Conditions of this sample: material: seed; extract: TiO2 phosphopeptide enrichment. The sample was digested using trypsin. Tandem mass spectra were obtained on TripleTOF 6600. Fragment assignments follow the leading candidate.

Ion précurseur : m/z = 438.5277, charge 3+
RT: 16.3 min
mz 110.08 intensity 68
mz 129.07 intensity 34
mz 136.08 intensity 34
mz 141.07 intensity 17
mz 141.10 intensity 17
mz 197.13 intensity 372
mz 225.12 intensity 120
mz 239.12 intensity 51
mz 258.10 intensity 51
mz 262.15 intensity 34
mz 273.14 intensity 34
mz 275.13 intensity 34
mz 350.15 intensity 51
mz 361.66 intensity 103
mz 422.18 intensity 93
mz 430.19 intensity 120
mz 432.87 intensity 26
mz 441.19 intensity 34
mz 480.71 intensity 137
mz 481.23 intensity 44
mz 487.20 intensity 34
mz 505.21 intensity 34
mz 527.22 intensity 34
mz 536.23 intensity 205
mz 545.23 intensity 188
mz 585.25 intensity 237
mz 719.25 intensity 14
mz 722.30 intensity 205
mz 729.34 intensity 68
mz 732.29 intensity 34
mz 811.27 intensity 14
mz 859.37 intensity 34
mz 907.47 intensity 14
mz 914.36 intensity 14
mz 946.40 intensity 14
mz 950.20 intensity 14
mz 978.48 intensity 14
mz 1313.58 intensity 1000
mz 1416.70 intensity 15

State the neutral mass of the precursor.
First m/z − 1.00728, then × 3: 1312.561 Da.

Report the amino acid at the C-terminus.
That is arginine (R).

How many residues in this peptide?
Residue count: 10.

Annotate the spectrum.
1313.58: p
197.13: a2
585.25: y4
536.23: y8-H2O 2+
722.30: y5
545.23: y8 2+
480.71: y7 2+
225.12: b2
430.19: y6 2+
361.66: y5 2+
422.18: y3
729.34: b6
136.08: imm Y
262.15: y2
275.13: int HH
859.37: y6

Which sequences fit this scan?
  [-17.0265]-QIETHHYC[+57.0215]SR	confident

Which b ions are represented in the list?
b2 and b6.

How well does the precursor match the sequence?
The m/z calculates to 438.5279, so the error is -0.5 ppm.

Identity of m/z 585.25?
Assignment for m/z 585.25: y4, i.e. the last 4 residues (YCSR), charge 1+.

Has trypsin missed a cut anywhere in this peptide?
Zero.